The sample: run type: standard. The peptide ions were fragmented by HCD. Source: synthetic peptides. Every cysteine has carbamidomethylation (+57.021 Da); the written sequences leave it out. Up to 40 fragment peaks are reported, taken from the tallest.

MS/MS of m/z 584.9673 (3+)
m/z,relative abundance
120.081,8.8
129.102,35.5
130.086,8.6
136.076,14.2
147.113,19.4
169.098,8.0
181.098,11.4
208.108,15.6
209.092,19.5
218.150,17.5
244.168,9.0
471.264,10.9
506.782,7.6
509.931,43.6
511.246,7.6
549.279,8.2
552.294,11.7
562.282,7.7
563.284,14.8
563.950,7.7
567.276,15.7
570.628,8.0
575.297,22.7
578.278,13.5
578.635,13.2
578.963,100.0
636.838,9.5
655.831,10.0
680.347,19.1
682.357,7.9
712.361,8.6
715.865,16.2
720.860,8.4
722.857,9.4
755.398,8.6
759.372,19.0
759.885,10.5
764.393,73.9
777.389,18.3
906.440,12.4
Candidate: QPPASDAVALGREQDAK (prob. 90%)
Modifications: none
Bonds covered: 5 of 16
Measured neutral mass: 1751.880 Da
Order not fixed by the main ion series: Q1-P2, S5-D15
Fragment ions: 129.102 y1-18, 130.086 y1-17, 147.113 y1, 169.098 PA internal, 208.108 b2-18, 209.092 b2-17, 218.150 y2, 509.931 y15^3, 578.963 prec-18^3, 680.347 y13^2, 715.865 y14^2, 759.372 b15-18^2, 764.393 y15^2